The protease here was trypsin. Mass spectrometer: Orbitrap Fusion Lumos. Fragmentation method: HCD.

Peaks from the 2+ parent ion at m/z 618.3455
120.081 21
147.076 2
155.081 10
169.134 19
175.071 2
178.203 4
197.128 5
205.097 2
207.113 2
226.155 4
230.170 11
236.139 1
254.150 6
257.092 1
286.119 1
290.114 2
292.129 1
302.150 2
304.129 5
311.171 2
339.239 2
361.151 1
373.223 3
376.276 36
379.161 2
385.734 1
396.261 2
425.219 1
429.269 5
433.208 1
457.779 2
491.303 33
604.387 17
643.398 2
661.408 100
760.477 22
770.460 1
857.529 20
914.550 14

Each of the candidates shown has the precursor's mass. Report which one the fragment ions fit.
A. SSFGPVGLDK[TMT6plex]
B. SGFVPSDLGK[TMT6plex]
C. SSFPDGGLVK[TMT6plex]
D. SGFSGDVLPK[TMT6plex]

Answer: A
The matched b and y ions number 11 for A, 3 for B, 4 for C and 5 for D.

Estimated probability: 99%
Assigned peaks:
mz,ion
376.276,y1
491.303,y2
604.387,y3
661.408,y4
760.477,y5
857.529,y6
429.269,y6(2+)
914.550,y7
457.779,y7(2+)
175.071,b2
379.161,b4
643.398,y4-H2O
304.129,b3-H2O
361.151,b4-H2O
147.076,a2
155.081,internal GP
169.134,internal PV-CO
197.128,internal PV
205.097,internal FG
254.150,internal GPV
292.129,internal SFG
302.150,internal FGP
311.171,internal GPVG
120.081,imm F
230.170,cleaved tag